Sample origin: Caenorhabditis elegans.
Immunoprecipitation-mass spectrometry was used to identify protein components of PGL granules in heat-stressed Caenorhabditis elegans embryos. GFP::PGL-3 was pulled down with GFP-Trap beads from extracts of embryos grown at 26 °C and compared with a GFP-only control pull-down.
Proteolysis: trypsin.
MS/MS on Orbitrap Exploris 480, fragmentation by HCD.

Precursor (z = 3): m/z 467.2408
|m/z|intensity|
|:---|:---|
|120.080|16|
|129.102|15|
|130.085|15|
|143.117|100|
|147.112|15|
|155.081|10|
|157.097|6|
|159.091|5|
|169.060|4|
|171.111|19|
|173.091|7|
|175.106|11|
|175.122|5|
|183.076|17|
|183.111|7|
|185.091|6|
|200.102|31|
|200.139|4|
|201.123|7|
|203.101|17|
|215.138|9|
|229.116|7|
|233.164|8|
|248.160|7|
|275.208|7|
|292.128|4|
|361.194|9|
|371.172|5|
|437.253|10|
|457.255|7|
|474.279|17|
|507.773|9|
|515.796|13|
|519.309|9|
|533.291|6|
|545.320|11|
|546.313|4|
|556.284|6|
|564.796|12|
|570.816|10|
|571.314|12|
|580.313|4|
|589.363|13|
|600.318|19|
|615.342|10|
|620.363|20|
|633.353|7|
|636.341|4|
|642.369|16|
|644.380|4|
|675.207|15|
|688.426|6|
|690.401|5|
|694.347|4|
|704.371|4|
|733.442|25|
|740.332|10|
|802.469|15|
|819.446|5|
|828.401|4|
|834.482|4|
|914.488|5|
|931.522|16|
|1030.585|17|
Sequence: EAANTRDPAIWR
Confidence: secure
Next best: none in contention
Chemical formula: C60H94N20O19
Error: +0.1 ppm
Bonds covered: 9 of 11
Source protein: Nuclear exosome regulator NRDE2 (nrde-2, G5EG51)
Location: 1170-1181
Precursor neutral mass: 1398.701 Da
Peak labels:
y1: 175.122
y2: 361.194
y3: 474.279
y4: 545.320
y5: 642.369
y7^2: 457.255
y8^2: 507.773
y9^2: 564.796
y10^2: 600.318
y9-NH3^2: 556.284
b2-H2O: 183.076
b7-H2O: 740.332
a2: 173.091
W immonium: 159.091